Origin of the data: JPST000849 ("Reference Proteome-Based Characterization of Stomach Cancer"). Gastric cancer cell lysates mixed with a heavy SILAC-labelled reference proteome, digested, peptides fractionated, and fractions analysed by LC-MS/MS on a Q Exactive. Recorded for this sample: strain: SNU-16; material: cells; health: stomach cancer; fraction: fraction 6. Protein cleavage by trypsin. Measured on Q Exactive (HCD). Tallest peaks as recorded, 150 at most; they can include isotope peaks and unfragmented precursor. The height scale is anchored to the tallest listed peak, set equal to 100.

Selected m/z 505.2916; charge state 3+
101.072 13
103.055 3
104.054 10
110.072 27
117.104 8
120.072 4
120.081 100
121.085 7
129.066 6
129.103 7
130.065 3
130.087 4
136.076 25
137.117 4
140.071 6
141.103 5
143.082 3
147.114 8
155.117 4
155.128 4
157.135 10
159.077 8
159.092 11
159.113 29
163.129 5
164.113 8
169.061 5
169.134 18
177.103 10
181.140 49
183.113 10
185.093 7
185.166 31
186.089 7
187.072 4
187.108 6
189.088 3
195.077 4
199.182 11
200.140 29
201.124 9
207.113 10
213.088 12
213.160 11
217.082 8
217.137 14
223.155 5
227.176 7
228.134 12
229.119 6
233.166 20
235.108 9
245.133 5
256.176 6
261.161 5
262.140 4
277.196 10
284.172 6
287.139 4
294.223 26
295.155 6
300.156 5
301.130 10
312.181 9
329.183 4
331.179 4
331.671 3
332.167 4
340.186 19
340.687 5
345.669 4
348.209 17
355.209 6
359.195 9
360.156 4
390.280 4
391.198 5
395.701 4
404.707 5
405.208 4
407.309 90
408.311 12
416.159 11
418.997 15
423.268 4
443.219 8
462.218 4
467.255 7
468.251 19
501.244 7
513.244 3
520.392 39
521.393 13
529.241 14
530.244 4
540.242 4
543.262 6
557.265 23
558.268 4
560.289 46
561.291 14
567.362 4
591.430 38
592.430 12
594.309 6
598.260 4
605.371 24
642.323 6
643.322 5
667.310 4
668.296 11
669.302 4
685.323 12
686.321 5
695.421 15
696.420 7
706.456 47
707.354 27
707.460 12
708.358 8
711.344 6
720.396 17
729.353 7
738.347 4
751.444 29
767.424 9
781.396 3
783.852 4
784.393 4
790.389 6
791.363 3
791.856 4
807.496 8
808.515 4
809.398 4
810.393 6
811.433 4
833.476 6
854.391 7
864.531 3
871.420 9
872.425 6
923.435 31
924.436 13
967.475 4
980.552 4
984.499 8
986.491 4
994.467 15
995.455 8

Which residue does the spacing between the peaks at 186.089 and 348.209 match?
The spacing comes out at 162.120. That corresponds to arginine (R) with a heavy SILAC label, residue mass 162.121.

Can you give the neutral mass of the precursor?
1512.853 Da. Working: subtract the proton mass 1.00728 from the m/z, then multiply by 3.

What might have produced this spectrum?
1) GQR(+6)PDFTDAIILR(+6) | very strong

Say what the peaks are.
101.072 (imm. Q), 120.081 (imm. F), 121.085 (imm. F iso1), 159.077 (internal-DA-CO), 163.129 (y1-H2O), 164.113 (y1-NH3), 169.061 (b2-NH3), 181.140 (y1), 185.093 (internal-PD-CO), 186.089 (b2), 187.072 (internal-DA), 189.088 (internal-TD-CO), 199.182 (internal-II-CO), 213.088 (internal-PD), 217.082 (internal-TD), 227.176 (internal-II), 277.196 (y2-NH3), 294.223 (y2), 300.156 (internal-DAI), 331.179 (b3-NH3), 345.669 (b6-NH3^2), 348.209 (b3), 360.156 (internal-PDF), 390.280 (y3-NH3), 395.701 (b7-H2O^2), 404.707 (b7^2), 405.208 (b7^2 iso1), 407.309 (y3), 408.311 (y3 iso1), 462.218 (b8^2), 520.392 (y4), 521.393 (y4 iso1), 543.262 (b5-NH3), 560.289 (b5), 561.291 (b5 iso1), 591.430 (y5), 592.430 (y5 iso1), 706.456 (y6), 707.354 (b6), 707.460 (y6 iso1), 708.358 (b6 iso1), 790.389 (b7-H2O), 923.435 (b8), 924.436 (b8 iso1), 994.467 (b9)

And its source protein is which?
Developmentally-regulated GTP-binding protein 2 (DRG2, P55039), residues 298 to 310.

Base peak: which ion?
The ion imm. F accounts for m/z 120.081: the immonium ion of phenylalanine.